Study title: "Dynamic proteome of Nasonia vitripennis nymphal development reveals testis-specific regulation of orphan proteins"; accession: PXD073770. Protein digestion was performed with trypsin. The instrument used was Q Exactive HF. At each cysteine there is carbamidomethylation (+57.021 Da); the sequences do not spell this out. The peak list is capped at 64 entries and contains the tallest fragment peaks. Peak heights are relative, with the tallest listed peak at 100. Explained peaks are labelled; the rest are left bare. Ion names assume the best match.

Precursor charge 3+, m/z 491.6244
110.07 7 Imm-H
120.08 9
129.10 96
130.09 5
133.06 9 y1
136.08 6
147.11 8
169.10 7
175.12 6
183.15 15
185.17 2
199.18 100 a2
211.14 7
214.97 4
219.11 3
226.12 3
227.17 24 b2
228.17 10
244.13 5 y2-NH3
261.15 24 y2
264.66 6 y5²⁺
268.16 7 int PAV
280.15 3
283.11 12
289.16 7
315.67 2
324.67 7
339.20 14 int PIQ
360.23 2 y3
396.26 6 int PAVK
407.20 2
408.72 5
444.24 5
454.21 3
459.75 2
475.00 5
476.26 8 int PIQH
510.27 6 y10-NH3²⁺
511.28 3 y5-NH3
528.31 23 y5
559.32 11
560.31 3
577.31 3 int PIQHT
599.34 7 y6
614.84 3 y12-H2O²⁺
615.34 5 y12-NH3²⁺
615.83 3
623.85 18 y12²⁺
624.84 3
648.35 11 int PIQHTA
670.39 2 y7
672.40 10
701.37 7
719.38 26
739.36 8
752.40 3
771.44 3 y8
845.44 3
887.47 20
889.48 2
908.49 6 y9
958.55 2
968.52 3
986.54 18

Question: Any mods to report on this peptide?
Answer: Nope.

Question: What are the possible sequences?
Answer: IIPIQHTAAPAVKN (99%)

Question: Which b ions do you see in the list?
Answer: b2.